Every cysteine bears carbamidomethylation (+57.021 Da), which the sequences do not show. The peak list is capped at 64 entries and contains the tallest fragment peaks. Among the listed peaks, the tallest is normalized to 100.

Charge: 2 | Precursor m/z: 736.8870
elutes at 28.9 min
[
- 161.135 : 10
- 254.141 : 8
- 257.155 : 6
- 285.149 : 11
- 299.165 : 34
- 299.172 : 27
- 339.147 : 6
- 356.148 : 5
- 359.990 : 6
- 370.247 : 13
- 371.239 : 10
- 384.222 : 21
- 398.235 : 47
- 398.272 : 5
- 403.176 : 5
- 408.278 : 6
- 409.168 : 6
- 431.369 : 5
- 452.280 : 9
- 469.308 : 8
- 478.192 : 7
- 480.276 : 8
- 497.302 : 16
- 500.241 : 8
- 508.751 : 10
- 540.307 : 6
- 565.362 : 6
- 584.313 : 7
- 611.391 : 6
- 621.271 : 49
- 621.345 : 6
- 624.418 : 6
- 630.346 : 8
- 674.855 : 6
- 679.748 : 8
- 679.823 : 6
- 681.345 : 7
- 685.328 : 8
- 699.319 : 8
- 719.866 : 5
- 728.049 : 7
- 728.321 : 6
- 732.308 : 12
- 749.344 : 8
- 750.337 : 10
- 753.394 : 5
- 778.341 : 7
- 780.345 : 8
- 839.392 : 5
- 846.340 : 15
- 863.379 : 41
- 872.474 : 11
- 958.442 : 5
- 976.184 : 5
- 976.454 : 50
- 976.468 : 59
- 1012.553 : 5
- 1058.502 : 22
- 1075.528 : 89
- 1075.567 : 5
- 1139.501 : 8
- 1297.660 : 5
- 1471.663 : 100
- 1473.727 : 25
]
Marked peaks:
b3: 299.172
internal-ANVV: 384.222
b4: 398.235
a5: 469.308
b5-NH3: 480.276
b5: 497.302
y6: 621.271
y7-NH3: 732.308
y7: 749.344
y8-NH3: 846.340
y8: 863.379
y9-H2O: 958.442
y9: 976.468
y10-NH3: 1058.502
y10: 1075.528
Peptide: IANVVINQSANDSK
How sure: 90%
Modifications: none
Chemical formula: C61H105N19O23
Precursor mass error: -2.5 ppm
Explained intensity: 45%
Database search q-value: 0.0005
From protein: TATA-binding protein-associated factor 172 (BTAF1, O14981)
Species: Homo sapiens
Precursor neutral mass: 1471.759 Da
Order not shown by the fragments: I1-N3, S9-K14

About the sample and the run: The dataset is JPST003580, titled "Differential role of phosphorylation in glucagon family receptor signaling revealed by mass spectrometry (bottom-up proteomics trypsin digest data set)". The sample comes from Homo sapiens. Recorded for this sample: strain: FreeStyle 293-F; material: cells; treatment: vehicle (DMSO); time: 10 min. Digestion was done with trypsin.